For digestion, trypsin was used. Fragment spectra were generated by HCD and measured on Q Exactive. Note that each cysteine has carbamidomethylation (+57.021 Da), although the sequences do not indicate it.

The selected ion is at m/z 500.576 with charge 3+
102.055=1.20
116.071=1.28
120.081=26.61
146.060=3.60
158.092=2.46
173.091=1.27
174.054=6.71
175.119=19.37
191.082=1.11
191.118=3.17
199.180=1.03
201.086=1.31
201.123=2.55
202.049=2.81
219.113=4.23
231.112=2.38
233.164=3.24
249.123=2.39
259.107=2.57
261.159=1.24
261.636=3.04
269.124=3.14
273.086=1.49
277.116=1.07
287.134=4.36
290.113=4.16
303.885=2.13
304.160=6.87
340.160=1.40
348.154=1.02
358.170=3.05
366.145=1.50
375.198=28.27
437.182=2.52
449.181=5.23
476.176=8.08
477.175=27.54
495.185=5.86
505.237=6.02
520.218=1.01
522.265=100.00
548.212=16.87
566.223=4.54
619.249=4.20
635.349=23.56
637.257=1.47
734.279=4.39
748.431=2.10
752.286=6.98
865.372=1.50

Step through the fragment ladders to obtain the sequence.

The neutral mass of the precursor (m/z 500.576, 3+) is 1498.706 Da.

y ladder, starting at 19.018 for water plus a proton, read from the C-terminus:
y1 175.119: +156.101 = R
y2 304.160: +129.041 = E
y3 375.198: +71.038 = A
y4 522.265: +147.067 = F
y5 635.349: +113.084 = L/I
y6 748.431: +113.082 = L/I
Subtracting the last y ion from MH+: 751.28 = an unresolved gap

From a start of one proton (1.007), the b ions read from the N-terminal end:
b2 277.116: +276.109 = maybe E + F; order not shown
b ion 495.185: +218.069 = maybe A + M(+15.99), or M + S; order not shown
b ion 566.223: +71.038 = A
b ion 637.257: +71.034 = A
b ion 752.286: +115.029 = D
b ion 865.372: +113.086 = L/I

Combined: <gap 276.109><gap 218.069>AADLLFAER. These steps give only the mass of each gap. Mass does not tell L from I, so L stands for either.

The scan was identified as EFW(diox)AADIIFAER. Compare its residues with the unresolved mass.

- EF: calculated 276.111, observed 276.109
- W(diox): calculated 218.069, observed 218.069
The whole peptide comes to 1498.709 Da, against 1498.706 measured.

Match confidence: high
Peak identities: 102.06 is a1 | 120.08 is imm. F | 158.09 is y1-17 | 173.09 is AE-28 internal | 175.12 is y1 | 191.12 is FA-28 internal | 201.09 is AE internal | 219.11 is FA internal | 233.16 is IF-28 internal | 249.12 is a2 | 259.11 is b2-18 | 261.16 is IF internal | 261.64 is y4^2 | 277.12 is b2 | 287.13 is y2-17 | 290.11 is W(diox)A internal | 304.16 is y2 | 348.15 is FAE internal | 358.17 is y3-17 | 366.15 is FW(diox) internal | 375.20 is y3 | 437.18 is FW(diox)A internal | 476.18 is W(diox)AAD internal | 477.18 is b3-18 | 495.19 is b3 | 505.24 is y4-17 | 522.27 is y4 | 548.21 is b4-18 | 566.22 is b4 | 619.25 is b5-18 | 635.35 is y5 | 637.26 is b5 | 734.28 is b6-18 | 748.43 is y6 | 752.29 is b6 | 865.37 is b7